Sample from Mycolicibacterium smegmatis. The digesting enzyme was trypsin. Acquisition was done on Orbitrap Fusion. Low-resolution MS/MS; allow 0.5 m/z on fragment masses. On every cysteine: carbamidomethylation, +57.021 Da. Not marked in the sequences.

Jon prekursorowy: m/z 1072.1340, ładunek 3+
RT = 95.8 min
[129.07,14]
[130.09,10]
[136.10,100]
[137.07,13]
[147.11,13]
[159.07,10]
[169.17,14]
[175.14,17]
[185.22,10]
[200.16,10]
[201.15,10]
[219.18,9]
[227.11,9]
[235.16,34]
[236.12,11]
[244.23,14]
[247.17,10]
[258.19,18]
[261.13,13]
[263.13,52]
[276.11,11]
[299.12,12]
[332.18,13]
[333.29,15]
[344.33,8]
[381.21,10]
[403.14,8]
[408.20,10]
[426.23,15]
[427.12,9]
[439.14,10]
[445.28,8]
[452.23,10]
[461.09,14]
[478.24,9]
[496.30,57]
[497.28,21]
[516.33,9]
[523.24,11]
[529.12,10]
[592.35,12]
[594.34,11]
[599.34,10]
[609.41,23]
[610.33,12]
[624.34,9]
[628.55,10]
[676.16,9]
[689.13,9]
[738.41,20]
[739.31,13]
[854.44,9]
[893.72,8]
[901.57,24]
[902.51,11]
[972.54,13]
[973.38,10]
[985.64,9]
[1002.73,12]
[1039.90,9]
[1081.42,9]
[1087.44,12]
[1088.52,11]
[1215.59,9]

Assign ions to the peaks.
147.11 y1 +K, 276.11 y2 +E, 439.14 y3 +Y, 496.30 y4 +G, 609.41 y5 +I, 738.41 y6 +E, 901.57 y7 +Y, 972.54 y8 +A, 1087.44 y9 +D, 1215.59 y10 +Q, 263.13 b2 +VY, 426.23 b3 +Y, 523.24 b4 +P, 594.34 b5 +A, 854.44 b7 +PY, 258.19 y2-H2O, 478.24 y4-H2O, 592.35 y5-NH3, 408.20 b3-H2O, 235.16 a2, 136.10 Imm-Y, 497.28 y4 M+1, 610.33 y5 M+1, 902.51 y7 M+1, 973.38 y8 M+1, 1088.52 y9 M+1

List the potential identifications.
VYYPAPYM(ox)TNDNLDYYQDAYEIGYEK [very strong, 99%]

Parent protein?
Ribonucleoside-diphosphate reductase subunit alpha 1 (nrdE1, P0CG99), residues 628 to 653.

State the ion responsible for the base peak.
The signal at m/z 136.10 is annotated Imm-Y: the immonium ion of tyrosine.

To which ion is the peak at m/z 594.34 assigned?
Ion: b5. m/z: 594.34. Corresponds to the first 5 residues (VYYPA), charge 1+.